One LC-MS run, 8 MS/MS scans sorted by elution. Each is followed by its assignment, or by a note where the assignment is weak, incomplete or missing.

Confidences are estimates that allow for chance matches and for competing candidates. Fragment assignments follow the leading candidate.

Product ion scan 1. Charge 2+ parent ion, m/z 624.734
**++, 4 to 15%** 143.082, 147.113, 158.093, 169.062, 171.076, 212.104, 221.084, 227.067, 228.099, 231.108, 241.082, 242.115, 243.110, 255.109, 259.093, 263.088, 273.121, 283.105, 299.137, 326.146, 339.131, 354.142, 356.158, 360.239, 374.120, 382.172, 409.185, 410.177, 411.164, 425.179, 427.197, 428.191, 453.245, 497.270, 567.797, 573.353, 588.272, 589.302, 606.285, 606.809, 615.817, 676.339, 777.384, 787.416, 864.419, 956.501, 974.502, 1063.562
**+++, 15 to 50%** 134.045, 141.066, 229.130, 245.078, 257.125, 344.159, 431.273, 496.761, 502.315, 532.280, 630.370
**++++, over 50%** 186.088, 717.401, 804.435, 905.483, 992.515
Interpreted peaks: 186.088 = b2; 245.078 = y2-H2O; 257.125 = int(AAN); 134.045 = y1; 169.062 = b2-NH3; 428.191 = b6; 411.164 = b6-NH3; 410.177 = b6-H2O; 374.120 = y3-H2O; 283.105 = b4-NH3; 158.093 = a2; 243.110 = b3; 263.088 = y2
Peptide call: GQGGGAANDEEED [probable]
Elemental formula: C46H69N15O26
Monoisotopic mass: 1247.4538 Da
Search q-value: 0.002
Source protein: Small ribosomal subunit protein uS4 (RpS9, Q5UAN5)

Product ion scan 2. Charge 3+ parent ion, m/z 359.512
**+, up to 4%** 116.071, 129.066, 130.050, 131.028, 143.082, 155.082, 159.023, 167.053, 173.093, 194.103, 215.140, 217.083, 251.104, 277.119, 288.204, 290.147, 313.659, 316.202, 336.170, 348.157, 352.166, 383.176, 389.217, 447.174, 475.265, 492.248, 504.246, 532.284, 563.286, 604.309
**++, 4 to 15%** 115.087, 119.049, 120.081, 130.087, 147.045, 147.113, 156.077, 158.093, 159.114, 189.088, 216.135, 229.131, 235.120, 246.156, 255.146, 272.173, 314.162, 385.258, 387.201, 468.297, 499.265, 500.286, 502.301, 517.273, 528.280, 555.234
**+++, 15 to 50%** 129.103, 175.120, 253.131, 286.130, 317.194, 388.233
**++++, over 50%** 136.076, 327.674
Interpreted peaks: 175.120 = y1; 120.081 = immonium F; 272.173 = y2; 158.093 = y1-NH3; 468.297 = y4; 189.088 = a2; 255.146 = y2-NH3; 130.050 = b1; 217.083 = b2
Peptide call: [+42.0106]-SSNFMPVPR [outside chance]

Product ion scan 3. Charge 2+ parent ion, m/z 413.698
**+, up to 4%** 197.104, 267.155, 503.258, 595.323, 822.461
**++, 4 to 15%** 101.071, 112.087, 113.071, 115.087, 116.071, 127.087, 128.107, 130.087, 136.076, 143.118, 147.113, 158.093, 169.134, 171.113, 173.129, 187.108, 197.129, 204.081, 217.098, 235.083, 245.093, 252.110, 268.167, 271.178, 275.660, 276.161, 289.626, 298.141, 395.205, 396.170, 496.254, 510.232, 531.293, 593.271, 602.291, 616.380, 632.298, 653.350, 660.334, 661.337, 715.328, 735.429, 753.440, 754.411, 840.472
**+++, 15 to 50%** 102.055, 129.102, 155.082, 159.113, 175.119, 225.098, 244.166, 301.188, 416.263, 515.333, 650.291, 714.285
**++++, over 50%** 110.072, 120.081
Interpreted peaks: -
Peptide call: unknown

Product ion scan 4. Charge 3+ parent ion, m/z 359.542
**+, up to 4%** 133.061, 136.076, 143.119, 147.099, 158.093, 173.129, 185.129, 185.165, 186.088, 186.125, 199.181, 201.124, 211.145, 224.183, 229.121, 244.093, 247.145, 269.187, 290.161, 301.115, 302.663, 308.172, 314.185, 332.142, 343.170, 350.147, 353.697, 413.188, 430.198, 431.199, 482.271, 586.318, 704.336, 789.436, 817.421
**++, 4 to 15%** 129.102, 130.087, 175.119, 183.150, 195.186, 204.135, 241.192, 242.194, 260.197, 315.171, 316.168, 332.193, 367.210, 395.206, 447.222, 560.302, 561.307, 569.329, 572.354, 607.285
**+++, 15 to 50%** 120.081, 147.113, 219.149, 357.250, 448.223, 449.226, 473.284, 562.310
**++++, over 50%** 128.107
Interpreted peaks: 147.113 = y1; 357.250 = y3; 130.087 = y1-NH3; 129.102 = y1-H2O; 569.329 = y5; 260.197 = y2; 173.129 = a2; 201.124 = b2; 482.271 = y9 2+; 353.697 = y6 2+; 817.421 = b8
Peptide call: ISGLHPDPLK [probable]
Elemental formula: C49H81N13O14
Monoisotopic mass: 1075.6026 Da
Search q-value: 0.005
Source protein: Scavenger receptor class B member 1 (SCRB8, A0A144IJT2)

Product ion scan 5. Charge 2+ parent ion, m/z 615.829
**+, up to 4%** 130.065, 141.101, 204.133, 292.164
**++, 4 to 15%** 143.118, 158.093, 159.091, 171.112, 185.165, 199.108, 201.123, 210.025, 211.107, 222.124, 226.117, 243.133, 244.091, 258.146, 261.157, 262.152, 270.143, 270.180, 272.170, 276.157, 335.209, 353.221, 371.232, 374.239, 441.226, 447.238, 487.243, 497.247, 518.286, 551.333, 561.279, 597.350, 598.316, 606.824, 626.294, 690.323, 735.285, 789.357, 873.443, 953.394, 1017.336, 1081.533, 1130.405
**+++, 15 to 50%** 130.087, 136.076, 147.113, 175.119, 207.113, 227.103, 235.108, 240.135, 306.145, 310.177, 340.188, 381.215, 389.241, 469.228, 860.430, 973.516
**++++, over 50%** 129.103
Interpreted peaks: 129.103 = y1-H2O; 147.113 = y1; 240.135 = b2-H2O; 860.430 = y7; 973.516 = y8; 130.087 = y1-NH3; 261.157 = y2; 371.232 = b3; 258.146 = b2; 690.323 = y5; 159.091 = immonium W; 561.279 = y4; 606.824 = precursor-H2O 2+; 353.221 = b3-H2O; 447.238 = y3
Peptide call: EKLGIENWNK [secure]
Elemental formula: C55H87N15O17
Monoisotopic mass: 1229.6404 Da
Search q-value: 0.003

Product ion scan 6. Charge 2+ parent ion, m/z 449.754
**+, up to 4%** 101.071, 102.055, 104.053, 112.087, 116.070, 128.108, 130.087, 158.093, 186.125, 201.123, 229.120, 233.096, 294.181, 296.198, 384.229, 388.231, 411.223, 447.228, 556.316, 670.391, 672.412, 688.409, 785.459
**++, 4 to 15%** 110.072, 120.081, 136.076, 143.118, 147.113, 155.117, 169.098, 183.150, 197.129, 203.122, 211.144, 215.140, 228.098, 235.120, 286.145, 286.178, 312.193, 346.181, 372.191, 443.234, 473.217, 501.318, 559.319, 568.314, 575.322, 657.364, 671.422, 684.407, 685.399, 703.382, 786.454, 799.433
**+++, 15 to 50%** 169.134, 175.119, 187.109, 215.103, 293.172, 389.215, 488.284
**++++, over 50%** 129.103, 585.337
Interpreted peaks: 585.337 = y5; 215.103 = b2; 175.119 = y1; 293.172 = y5 2+; 169.134 = int(VP-CO); 187.109 = a2; 389.215 = y3; 488.284 = y4; 197.129 = int(VP); 684.407 = y6; 799.433 = y7; 568.314 = y5-NH3; 286.178 = a3; 372.191 = y3-NH3; 296.198 = int(VPV); 411.223 = b4; 158.093 = y1-NH3; 112.087 = immonium R-NH3
Peptide call: VDVPVVDR [probable]
Elemental formula: C39H67N11O13
Monoisotopic mass: 897.4920 Da
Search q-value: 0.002
Source protein: Phenoloxidase-activating factor 2 (SPH1, Q8I9N4)

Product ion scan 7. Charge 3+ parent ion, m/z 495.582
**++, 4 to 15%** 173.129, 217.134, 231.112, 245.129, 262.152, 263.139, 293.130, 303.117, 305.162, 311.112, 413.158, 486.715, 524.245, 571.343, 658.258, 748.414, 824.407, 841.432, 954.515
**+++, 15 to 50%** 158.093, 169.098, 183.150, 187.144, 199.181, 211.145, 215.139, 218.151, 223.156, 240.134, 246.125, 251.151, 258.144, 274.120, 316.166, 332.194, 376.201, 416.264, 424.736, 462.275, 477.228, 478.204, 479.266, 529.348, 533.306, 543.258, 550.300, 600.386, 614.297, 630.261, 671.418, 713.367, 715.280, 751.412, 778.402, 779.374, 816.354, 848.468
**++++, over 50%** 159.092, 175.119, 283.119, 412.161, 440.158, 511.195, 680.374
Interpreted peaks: 159.092 = immonium W; 462.275 = y4; 218.151 = y2; 713.367 = y6; 954.515 = y8; 841.432 = y7; 824.407 = y7-NH3
Peptide call: QESWLQNHPFAK [favoured]
Probable co-eluting peptide: HIYEASDAALQLR (3+, m/z 496.26): 175.119 = y1; 251.151 = b2; 416.264 = y3; 529.348 = y4; 543.258 = b4; 600.386 = y5; 614.297 = b5; 671.418 = y6; 816.354 = b7

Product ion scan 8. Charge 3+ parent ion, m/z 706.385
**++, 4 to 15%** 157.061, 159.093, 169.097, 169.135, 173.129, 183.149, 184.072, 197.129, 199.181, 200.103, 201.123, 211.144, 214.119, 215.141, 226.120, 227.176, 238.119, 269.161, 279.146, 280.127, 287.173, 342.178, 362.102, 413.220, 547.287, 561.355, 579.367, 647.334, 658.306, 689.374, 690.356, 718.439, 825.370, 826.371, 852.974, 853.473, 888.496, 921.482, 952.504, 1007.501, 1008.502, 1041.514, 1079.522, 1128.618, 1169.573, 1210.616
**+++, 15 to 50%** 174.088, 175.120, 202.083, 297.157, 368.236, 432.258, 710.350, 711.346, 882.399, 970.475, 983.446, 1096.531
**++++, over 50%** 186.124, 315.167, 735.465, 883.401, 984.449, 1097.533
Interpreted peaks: 735.465 = y6; 186.124 = a2; 297.157 = int(QAP); 368.236 = y6 2+; 175.120 = y1; 214.119 = b2; 561.355 = int(PPPLR); 853.473 = y15 2+ 13C; 342.178 = b3; 852.974 = y15 2+; 888.496 = y16 2+; 413.220 = b4
Peptide call: NVQAPLLSVDTEDPPPLRR [favoured]

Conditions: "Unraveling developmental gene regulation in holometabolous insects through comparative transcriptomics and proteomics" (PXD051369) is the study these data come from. Species: Bombyx mori. Sample details: material: whole animal; time: pupa, day 3 post-pupation; stage: pupa. The proteins underwent trypsin digestion. Acquisition: HCD on Orbitrap Exploris 480.